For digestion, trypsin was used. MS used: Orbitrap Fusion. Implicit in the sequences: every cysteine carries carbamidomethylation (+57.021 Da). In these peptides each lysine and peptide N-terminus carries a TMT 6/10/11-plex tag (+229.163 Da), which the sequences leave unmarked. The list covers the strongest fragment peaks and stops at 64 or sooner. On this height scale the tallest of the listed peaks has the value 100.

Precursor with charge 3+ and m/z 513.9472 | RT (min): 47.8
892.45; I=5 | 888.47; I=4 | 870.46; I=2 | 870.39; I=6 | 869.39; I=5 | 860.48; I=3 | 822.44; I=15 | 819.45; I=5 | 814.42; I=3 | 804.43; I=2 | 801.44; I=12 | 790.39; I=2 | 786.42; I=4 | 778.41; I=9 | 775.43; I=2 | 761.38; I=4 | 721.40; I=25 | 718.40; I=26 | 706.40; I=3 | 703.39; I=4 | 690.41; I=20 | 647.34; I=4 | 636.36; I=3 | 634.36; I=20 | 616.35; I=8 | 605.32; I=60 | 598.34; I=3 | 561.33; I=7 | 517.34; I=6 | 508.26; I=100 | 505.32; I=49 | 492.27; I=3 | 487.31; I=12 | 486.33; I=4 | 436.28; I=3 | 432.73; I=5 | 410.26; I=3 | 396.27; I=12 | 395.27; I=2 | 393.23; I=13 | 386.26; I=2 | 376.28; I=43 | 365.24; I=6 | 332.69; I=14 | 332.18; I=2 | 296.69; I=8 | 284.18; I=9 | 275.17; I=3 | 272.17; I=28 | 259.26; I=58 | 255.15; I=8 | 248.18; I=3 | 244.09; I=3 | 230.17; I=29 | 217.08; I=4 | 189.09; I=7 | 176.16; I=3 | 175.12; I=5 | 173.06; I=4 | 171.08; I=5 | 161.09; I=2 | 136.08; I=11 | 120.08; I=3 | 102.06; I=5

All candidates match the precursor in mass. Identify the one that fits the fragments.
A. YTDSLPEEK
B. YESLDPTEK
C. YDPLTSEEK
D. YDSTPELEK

Option C.

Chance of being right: 99%
Peak labels: E immonium (102.06), Y immonium (136.08), int. TS-CO (161.09), int. TS-H2O (171.08), int. TS (189.09), int. SE (217.08), intact tag (230.17), a1 (365.24), y1 (376.28), b1 (393.23), y2-H2O (487.31), y2 (505.32), b2 (508.26), b3 (605.32), y3-H2O (616.35), y3 (634.36), a4 (690.41), y4-H2O (703.39), b4 (718.40), y4 (721.40), b5-H2O (801.44), y5-H2O (804.43), b5 (819.45), y5 (822.44), b6-H2O (888.47)